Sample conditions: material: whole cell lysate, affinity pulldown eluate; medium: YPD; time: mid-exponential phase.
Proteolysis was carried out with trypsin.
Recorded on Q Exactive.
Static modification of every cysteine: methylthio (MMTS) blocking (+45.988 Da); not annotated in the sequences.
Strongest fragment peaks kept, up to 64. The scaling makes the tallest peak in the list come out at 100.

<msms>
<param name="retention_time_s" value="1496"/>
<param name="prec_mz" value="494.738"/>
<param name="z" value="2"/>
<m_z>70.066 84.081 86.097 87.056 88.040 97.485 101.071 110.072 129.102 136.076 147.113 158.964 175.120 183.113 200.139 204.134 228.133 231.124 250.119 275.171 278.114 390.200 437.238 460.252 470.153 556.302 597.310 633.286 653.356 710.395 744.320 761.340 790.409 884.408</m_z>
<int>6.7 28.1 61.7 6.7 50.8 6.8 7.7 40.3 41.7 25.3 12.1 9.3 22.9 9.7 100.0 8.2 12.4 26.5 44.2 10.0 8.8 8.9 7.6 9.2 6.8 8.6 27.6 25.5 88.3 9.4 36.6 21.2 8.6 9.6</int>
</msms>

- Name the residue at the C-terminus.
  Lysine (K).

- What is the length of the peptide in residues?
  It contains 9 residues.

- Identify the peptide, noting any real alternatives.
  NLQNEDAGK (99%)

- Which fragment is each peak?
  147.113 -> y1+, 204.134 -> y2+, 275.171 -> y3+, 390.200 -> y4+, 633.286 -> y6+, 761.340 -> y7+, 228.133 -> b2+, 129.102 -> y1-H2O+, 744.320 -> y7-NH3+, 87.056 -> a1+, 200.139 -> a2+, 84.081 -> Imm-K-NH3, 86.097 -> Imm-L/I, 88.040 -> Imm-D, 101.071 -> Imm-Q

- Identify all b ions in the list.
  b2.

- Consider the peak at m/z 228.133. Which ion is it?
  m/z 228.133 is identified as b2+, representing the first 2 residues (NL), charge 1+.